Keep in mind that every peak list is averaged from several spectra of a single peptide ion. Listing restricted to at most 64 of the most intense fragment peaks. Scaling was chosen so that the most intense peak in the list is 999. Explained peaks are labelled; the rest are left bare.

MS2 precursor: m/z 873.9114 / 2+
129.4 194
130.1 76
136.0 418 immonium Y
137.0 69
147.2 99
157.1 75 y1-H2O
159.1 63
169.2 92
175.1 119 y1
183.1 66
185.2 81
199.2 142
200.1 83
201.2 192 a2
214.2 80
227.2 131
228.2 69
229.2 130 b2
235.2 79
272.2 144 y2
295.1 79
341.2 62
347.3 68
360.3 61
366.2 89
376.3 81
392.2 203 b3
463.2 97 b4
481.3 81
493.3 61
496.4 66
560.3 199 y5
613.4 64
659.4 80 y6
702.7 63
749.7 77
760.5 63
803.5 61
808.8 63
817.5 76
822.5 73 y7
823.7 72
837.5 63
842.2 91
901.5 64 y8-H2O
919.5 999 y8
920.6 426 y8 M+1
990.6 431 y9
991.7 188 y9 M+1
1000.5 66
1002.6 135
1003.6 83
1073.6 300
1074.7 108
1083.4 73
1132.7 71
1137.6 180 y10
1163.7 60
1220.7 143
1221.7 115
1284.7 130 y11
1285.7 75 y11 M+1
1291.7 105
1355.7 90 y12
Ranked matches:
#1 DLYAFM[Oxidation]APYVSSNPR | confident, 99%

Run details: The specimen is from Zea mays. Fragmentation was done with HCD. The fragment scans are low resolution (about ±0.5 m/z).